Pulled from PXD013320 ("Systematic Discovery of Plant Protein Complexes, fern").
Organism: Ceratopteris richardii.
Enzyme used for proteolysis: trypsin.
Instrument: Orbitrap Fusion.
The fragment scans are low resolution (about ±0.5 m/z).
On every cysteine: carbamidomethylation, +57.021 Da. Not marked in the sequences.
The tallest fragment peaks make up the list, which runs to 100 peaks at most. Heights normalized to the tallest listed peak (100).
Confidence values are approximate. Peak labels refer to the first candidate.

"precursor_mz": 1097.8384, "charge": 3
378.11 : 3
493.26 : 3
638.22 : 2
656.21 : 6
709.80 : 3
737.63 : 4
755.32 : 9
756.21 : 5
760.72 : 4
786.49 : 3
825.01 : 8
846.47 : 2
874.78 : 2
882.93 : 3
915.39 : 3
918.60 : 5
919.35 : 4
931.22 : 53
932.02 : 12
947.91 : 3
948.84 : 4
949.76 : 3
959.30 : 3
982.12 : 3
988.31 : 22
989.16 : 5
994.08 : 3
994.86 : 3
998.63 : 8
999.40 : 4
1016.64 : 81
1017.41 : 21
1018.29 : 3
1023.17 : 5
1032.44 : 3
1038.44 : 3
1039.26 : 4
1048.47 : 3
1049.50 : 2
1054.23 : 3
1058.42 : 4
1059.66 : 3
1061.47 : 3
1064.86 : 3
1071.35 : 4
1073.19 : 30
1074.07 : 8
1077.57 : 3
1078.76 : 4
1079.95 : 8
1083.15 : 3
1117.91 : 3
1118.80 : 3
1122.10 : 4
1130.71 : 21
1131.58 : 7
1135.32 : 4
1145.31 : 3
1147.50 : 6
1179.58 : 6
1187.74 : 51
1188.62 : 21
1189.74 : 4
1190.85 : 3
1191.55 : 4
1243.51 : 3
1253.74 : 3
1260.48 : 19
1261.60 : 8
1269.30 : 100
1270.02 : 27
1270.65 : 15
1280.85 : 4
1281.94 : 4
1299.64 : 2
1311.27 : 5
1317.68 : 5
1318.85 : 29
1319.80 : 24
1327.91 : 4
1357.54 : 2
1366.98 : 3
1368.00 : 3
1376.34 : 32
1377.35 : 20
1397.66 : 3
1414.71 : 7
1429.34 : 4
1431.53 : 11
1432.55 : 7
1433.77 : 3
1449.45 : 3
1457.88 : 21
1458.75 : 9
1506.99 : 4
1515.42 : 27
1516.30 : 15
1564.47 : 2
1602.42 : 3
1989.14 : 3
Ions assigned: 378.11 (b3), 638.22 (b5-H2O), 656.21 (b5), 755.32 (b6), 756.21 (b6 isotope), 786.49 (y8), 825.01 (y15 2+), 931.22 (y17 2+), 988.31 (y18 2+), 994.08 (b17 2+), 1016.64 (y19 2+), 1032.44 (b8), 1073.19 (y20 2+), 1130.71 (y21 2+), 1147.50 (b9), 1187.74 (y22 2+), 1243.51 (b10-NH3), 1260.48 (b10), 1261.60 (b10 isotope), 1269.30 (y23 2+), 1317.68 (b11), 1318.85 (y24 2+), 1376.34 (y25 2+), 1431.53 (b12), 1432.55 (b12 isotope), 1457.88 (y26 2+), 1515.42 (y27 2+)
Assignment: VYDYDVYNDLGNPDEDVDFTRPVLGGSEK (0.99)
Chemical formula: C145H211N35O53 | Theoretical neutral mass: 3290.4891 Da | Mass error: +1.3 ppm | Share of listed intensity explained: 59% | Bond coverage: 14 of 28 | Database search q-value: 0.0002 | Protein match: Lipoxygenase (KP509_04G079300, A0A8T2UUN2) | Organism: Ceratopteris richardii | Measured neutral mass: 3290.493 Da | Residues the ladder does not order: V1-Y2, P13-D14, E15-V17, D18-R21, P22-K29